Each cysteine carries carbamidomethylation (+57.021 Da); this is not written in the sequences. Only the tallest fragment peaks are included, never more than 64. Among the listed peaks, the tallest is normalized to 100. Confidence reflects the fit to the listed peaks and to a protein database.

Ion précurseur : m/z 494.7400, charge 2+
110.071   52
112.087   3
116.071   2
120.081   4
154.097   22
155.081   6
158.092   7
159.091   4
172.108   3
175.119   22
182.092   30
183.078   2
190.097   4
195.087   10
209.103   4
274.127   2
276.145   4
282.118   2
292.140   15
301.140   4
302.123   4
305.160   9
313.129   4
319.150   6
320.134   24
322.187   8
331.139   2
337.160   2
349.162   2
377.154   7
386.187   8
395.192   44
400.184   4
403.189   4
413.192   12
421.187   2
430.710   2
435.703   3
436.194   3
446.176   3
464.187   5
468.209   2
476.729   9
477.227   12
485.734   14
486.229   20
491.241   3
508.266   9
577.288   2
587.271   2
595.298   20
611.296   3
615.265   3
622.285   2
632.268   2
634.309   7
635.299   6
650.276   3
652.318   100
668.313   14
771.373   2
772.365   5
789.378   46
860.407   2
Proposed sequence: QAHGSWFR (prob. 99%)
Mods: none | Formula: C45H61N15O11 | Calculated monoisotopic mass: 987.4675 Da | Precursor mass error: -2.1 ppm | Cleavages seen: 7 of 7 | Protein: Ectonucleoside triphosphate diphosphohydrolase 7 (ENTPD7, Q9NQZ7) | Location: 537-544 | Residues whose order the peaks leave open: none
Assigned peaks:
ion	m/z
immonium H	110.071
immonium R-NH3	112.087
immonium F	120.081
y1-NH3	158.092
immonium W	159.091
a2	172.108
y1	175.119
b2-H2O	182.092
b2-NH3	183.078
int. HG	195.087
int. AH	209.103
int. HGS	282.118
y2-NH3	305.160
int. GSW-H2O	313.129
b3-H2O	319.150
b3-NH3	320.134
y2	322.187
int. GSW	331.139
b3	337.160
b4-NH3	377.154
y6-H2O 2+	386.187
y6 2+	395.192
int. SWF	421.187
y7 2+	430.710
b5-NH3	464.187
p-H2O 2+	485.734
p-NH3 2+	486.229
y3-NH3	491.241
y3	508.266
y4-H2O	577.288
y4	595.298
y5-H2O	634.309
y5	652.318
y6-H2O	771.373
y6	789.378
y7	860.407

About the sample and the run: Sample: Homo sapiens. The digesting enzyme was trypsin. Method used for fragmentation: HCD.